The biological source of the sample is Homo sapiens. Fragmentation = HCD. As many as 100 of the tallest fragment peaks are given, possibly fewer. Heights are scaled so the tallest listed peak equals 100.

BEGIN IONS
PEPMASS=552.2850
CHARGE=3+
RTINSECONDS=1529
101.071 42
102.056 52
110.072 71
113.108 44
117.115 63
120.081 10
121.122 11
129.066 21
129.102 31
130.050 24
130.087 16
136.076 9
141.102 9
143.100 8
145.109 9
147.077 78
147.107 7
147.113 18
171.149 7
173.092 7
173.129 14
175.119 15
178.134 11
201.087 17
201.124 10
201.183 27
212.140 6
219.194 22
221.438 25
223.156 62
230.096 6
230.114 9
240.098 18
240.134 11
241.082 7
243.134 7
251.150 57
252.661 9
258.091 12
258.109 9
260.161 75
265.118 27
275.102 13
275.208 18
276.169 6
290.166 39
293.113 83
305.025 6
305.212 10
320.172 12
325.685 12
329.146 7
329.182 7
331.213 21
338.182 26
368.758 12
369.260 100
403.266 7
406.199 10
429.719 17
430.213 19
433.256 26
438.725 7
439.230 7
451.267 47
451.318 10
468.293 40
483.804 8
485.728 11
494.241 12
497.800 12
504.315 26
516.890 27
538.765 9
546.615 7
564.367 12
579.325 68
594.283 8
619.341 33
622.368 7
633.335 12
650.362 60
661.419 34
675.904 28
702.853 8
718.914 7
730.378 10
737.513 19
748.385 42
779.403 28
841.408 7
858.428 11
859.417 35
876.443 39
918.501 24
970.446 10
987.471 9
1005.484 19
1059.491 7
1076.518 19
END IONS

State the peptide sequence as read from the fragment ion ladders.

For the precursor at m/z 552.2850 in charge state 3+, the neutral mass is 1653.833 Da.

y series read C-terminus first; origin at water plus a proton (19.018):
y1 147.113: +128.095 = K
y2 275.208: +128.095 = K
y3 403.266: +128.058 = Q
y4 504.315: +101.049 = T
y5 619.341: +115.026 = D
y6 748.385: +129.044 = E
y7 876.443: +128.058 = Q
y8 1005.484: +129.041 = E
y9 1076.518: +71.034 = A
End of the y ladder to MH+: 578.32 = an unresolved gap

For the b series, read from the N-terminus and start from a proton (1.007):
b2 251.150: +250.143 = a gap (could be H + L/I, in either order)
b3 338.182: +87.032 = S
b4 451.267: +113.085 = L/I
b5 579.325: +128.058 = Q
b6 650.362: +71.037 = A
b7 779.403: +129.041 = E

These singly charged ions give only part of the sequence: [gap 250.143]SLQAEQEDTQKK. L is written for L/I.

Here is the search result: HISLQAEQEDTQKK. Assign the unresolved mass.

HI weighs 250.143, for the gap of 250.143.
Its calculated mass is 1653.832 Da, and the precursor gives 1653.833.

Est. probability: 99%
Peak annotations: immonium Q (101.071); immonium E (102.056); immonium H (110.072); y1-H2O (129.102); y1-NH3 (130.087); y1 (147.113); internal AE-CO (173.092); internal IS-CO (173.129); internal AE (201.087); internal IS (201.124); a2 (223.156); internal TQ (230.114); internal EQ-H2O (240.098); b2 (251.150); y4²⁺ (252.661); internal EQ (258.109); y2 (275.208); b5²⁺ (290.166); b3-H2O (320.172); b6²⁺ (325.685); internal QAE (329.146); internal SLQ (329.182); b3 (338.182); y3 (403.266); y7-H2O²⁺ (429.719); y7-NH3²⁺ (430.213); b4-H2O (433.256); y7²⁺ (438.725); y7²⁺ 13C (439.230); b4 (451.267); y8-H2O²⁺ (494.241); y4 (504.315); y9²⁺ (538.765); p-NH3³⁺ (546.615); b5 (579.325); y10-NH3²⁺ (594.283); y5 (619.341); a6 (622.368); b6-NH3 (633.335); b6 (650.362); y12²⁺ (702.853); y6-H2O (730.378); y6 (748.385); b7 (779.403); y7-H2O (858.428); y7-NH3 (859.417); y7 (876.443); y8-H2O (987.471); y8 (1005.484); y9-NH3 (1059.491); y9 (1076.518)